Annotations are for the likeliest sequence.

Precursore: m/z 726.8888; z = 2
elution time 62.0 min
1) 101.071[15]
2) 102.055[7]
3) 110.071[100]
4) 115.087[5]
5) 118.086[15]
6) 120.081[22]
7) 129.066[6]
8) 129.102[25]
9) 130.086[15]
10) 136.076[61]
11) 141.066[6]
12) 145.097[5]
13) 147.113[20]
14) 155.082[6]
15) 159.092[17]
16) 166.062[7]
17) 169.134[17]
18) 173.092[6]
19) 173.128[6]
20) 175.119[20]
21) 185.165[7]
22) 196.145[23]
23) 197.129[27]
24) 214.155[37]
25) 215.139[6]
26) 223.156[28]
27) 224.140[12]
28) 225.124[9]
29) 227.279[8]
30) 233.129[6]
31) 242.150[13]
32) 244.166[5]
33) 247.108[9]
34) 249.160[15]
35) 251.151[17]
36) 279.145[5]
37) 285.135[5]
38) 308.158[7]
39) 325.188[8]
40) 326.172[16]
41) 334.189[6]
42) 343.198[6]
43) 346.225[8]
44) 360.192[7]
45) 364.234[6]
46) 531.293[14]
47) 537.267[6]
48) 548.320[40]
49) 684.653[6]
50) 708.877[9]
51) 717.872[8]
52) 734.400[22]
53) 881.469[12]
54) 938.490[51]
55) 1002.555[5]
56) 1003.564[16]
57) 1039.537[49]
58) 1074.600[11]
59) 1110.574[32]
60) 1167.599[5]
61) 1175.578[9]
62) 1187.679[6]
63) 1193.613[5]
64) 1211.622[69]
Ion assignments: a1+ = 101.07 | immonium F = 120.08 | immonium Y = 136.08 | internal-TA-CO = 145.10 | internal-TA-H2O = 155.08 | immonium W = 159.09 | internal-TA = 173.09 | y1+ = 175.12 | internal-LT-H2O = 197.13 | a2+ = 214.16 | internal-LT = 215.14 | b2-H2O+ = 224.14 | b2-NH3+ = 225.12 | b2+ = 242.15 | b3-H2O+ = 325.19 | b3-NH3+ = 326.17 | b3+ = 343.20 | y4-NH3+ = 531.29 | y4+ = 548.32 | y5+ = 734.40 | y6+ = 881.47 | y7+ = 938.49 | y8+ = 1039.54 | y9+ = 1110.57 | y10-H2O+ = 1193.61 | y10+ = 1211.62
Interpretation: QLTATGFWPLYR
Confidence in the match: 99%
Other possibilities: none found
Mods: none; Calculated monoisotopic mass: 1451.7561 Da; Observed mass: 1451.763 Da; Order not shown by the fragments: Q1-L2, P9-Y11

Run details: Peptides were produced with trypsin as the protease. The fragmentation method was HCD.